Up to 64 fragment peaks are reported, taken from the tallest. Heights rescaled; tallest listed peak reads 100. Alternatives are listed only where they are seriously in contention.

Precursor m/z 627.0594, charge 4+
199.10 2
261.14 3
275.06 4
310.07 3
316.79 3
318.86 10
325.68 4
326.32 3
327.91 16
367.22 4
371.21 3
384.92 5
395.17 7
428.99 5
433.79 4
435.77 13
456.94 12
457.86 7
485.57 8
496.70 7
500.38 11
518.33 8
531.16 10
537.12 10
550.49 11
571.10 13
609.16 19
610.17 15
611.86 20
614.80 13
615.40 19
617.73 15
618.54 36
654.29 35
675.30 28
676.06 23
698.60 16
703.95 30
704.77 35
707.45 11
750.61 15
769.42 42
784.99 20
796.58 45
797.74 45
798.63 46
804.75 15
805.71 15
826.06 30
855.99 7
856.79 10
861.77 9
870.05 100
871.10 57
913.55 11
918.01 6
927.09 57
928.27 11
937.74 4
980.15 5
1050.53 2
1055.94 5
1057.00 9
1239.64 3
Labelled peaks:
y5: 654.29
y5^2: 327.91
y13^2: 769.42
y14^2: 804.75
y14^3: 537.12
y18^2: 1055.94
y18^3: 704.77
b4: 395.17
b15^2: 796.58
a4: 367.22
Proposed sequence: LSGHPEFEAGNVHTDFIPQHHK(+8)
Probability: 0.90
Modified residues: a heavy SILAC label on K22
Monoisotopic mass: 2504.2077 Da
Precursor error: +0.3 ppm
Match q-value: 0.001
Species: Mus musculus
Observed mass: 2504.208 Da

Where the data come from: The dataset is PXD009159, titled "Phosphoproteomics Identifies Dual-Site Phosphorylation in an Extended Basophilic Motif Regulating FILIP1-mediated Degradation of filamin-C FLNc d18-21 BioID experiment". Source organism: Mus musculus. Sample conditions: strain: C2; material: myotubes; treatment: electrical pulse stimulation 4 h; time: differentiation day 4; extract: streptavidin pull-down of biotinylated proteins; mixed conditions: BirA* control, BirA*-FLNc d18-21 with biotin, BirA*-FLNc d18-21 without biotin. Digestion of the proteins employed trypsin. MS used: LTQ Orbitrap Elite. Fragment masses are of low resolution, good to about 0.5 m/z.